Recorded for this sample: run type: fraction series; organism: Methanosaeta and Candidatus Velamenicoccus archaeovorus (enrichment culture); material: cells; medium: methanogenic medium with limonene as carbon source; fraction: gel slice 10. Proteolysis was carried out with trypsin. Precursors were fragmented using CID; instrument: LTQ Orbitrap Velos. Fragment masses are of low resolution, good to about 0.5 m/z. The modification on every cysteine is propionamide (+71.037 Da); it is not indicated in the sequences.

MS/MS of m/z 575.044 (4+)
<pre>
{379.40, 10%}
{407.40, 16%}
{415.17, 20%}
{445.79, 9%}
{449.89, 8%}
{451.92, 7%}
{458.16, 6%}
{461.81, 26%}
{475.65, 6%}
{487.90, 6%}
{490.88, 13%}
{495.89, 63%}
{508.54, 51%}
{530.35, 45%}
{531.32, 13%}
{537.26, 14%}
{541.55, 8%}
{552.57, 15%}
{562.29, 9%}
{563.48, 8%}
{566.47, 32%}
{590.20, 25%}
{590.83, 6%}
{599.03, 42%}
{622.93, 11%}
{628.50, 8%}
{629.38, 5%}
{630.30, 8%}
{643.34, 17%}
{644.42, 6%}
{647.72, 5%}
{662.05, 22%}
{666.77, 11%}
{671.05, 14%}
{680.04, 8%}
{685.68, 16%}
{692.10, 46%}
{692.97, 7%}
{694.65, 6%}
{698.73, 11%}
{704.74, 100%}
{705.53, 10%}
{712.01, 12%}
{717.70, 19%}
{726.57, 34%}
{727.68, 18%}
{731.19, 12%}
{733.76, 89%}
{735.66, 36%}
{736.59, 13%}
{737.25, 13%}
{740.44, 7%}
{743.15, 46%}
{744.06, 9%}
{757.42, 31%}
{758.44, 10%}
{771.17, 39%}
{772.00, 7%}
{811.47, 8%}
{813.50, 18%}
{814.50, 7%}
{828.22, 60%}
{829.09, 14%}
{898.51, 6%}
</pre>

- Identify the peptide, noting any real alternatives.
  * GKDLSHIIGGFAWSANLDGNPK (90%)

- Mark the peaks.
  704.74: y20+++
828.22: b16++ or y8
692.10: b13++
530.35: y5
599.03: b12++
771.17: b15++
735.66: b14++
726.57: b14-H2O++
757.42: y7
415.17: y4
717.70: y14++ or b21+++
643.34: y6
531.32: y5 isotope
758.44: y7 isotope
379.40: y7++
811.47: y8-NH3
740.44: y7-NH3
898.51: y9-NH3
644.42: y6 isotope

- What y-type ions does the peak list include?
  y4, y5, y6, y7 and y20.

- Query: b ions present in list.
  b12, b13, b14 and b15.

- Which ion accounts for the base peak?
  The signal at m/z 704.74 is annotated y20+++: the last 20 residues (DLSHIIGGFAWSANLDGNPK), charge 3+.